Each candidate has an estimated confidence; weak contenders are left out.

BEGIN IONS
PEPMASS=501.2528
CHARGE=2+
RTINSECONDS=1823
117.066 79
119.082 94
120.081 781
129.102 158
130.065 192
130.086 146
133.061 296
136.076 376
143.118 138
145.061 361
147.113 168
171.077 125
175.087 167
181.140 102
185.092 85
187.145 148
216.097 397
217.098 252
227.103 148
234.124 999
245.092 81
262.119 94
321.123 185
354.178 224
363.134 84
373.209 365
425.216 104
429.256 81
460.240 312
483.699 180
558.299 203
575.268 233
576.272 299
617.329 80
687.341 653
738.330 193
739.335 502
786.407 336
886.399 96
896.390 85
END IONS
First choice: SGAVEETFR[+6.0201]
Est. probability: 99%
PTMs: a heavy SILAC label on R9
Explained intensity: 31%
Backbone bonds with an ion: 6 of 8
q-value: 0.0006
Protein match: Hydroxysteroid dehydrogenase-like protein 2 (HSDL2, Q6YN16)
Position in protein: 307-315
Taxon: Homo sapiens
Order not shown by the fragments: S1-G2, T7-F8
Fragment assignments: a2 117.066 | immonium F 120.081 | b2 145.061 | y1 181.140 | b3 216.097 | y3 429.256 | y4 558.299 | y5 687.341 | y6 786.407

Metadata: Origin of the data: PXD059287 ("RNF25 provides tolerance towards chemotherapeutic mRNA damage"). Sample organism: Homo sapiens. Recorded for this sample: strain: HAP1; material: cells; dose: 5 µM; time: 4 hours; extract: diGly (ubiquitin remnant) peptide enrichment. Proteolytic enzyme: trypsin. MS instrument: Q Exactive Plus | fragmentation: HCD.